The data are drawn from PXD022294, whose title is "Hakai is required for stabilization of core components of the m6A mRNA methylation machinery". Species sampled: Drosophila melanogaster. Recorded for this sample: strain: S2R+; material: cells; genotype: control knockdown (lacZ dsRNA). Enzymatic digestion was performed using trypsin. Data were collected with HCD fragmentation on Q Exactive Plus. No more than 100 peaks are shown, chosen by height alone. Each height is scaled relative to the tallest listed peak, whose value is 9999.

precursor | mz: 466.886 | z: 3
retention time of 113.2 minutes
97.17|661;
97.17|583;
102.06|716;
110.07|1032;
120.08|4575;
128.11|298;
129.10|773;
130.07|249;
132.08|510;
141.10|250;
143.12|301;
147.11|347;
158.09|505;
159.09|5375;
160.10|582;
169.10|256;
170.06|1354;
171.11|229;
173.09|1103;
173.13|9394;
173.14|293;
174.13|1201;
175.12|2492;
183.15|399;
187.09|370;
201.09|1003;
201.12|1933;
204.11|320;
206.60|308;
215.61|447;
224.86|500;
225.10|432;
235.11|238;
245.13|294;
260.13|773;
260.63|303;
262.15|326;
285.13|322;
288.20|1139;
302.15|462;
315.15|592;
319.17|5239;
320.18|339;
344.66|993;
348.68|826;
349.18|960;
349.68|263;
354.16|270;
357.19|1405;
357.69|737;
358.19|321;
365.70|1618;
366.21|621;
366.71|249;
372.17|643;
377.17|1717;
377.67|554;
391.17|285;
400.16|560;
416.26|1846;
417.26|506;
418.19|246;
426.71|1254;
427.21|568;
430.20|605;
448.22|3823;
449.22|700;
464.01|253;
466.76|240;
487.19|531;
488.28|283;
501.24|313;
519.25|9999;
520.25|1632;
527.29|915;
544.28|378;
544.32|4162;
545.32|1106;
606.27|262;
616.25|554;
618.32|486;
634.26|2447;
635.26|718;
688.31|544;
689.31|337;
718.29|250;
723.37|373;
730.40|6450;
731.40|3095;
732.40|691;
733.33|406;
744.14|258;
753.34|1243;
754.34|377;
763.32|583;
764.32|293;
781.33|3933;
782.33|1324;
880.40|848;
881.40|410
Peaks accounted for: 175.12 = y1; 262.15 = y2; 319.17 = y3; 448.22 = y4; 519.25 = y5; 260.13 = y5++; 618.32 = y6; 235.11 = b2; 372.17 = b3; 634.26 = b5; 781.33 = b6; 391.17 = b6++; 880.40 = b7; 158.09 = y1-NH3; 245.13 = y2-NH3; 302.15 = y3-NH3; 430.20 = y4-H2O; 215.61 = y4-H2O++; 501.24 = y5-H2O; 354.16 = b3-H2O; 616.25 = b5-H2O; 763.32 = b6-H2O; 606.27 = a5; 753.34 = a6; 143.12 = internal VA-CO; 171.11 = internal VA; 173.09 = internal AE-CO; 201.09 = internal AE; 225.10 = internal SH; 285.13 = internal HF; 400.16 = internal HFD; 487.19 = internal SHFD; 102.06 = imm. E; 110.07 = imm. H; 120.08 = imm. F; 260.63 = y5++ iso1; 320.18 = y3 iso1; 449.22 = y4 iso1; 520.25 = y5 iso1; 635.26 = b5 iso1; 754.34 = a6 iso1; 764.32 = b6-H2O iso1; 782.33 = b6 iso1; 881.40 = b7 iso1
Possible identities:
* FSHFDFVAEGSR - 99%
Formula: C64H87N17O19 | Theoretical neutral mass: 1397.6364 Da | Backbone bonds with an ion: 9 of 11 | From protein: Ubiquitin carboxyl-terminal hydrolase 7 (Usp7, Q9VYQ8) | Position in protein: 660-671 | Taxon: Drosophila melanogaster | Neutral mass: 1397.636 Da | Order not shown by the fragments: F1-S2, F4-D5